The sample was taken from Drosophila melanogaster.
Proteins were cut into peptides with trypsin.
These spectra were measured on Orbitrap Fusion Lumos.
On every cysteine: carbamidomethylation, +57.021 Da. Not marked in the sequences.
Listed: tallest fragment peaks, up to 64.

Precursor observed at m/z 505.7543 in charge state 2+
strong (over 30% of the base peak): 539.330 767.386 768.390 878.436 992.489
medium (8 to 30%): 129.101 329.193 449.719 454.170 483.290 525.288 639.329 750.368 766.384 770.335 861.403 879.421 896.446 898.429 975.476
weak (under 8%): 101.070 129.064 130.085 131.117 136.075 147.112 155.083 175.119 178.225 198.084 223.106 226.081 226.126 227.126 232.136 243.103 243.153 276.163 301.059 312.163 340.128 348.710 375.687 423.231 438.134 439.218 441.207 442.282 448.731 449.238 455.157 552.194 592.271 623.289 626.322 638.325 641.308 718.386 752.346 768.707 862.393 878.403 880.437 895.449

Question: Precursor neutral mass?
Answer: The calculation (m/z − 1.00728) × 2 returns 1009.494 Da.

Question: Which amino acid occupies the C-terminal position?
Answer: Arginine, i.e. R.

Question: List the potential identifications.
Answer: QNNDPLPGR
Assignment confidence: very high, 99%
Alternative assignments: none in contention

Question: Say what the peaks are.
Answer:
101.070  a1
175.119  y1
226.081  b2-NH3
232.136  y2
312.163  y3-NH3
329.193  y3
340.128  b3-NH3
442.282  y4
454.170  b4-H2O
455.157  b4-NH3
539.330  y5
552.194  b5-NH3
768.390  y7

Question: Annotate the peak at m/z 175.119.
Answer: Assignment for m/z 175.119: y1, i.e. the last residue (R), charge 1+.

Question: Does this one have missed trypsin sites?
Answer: No.

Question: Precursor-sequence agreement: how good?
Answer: The m/z calculates to 505.7543, so the error is -0.1 ppm.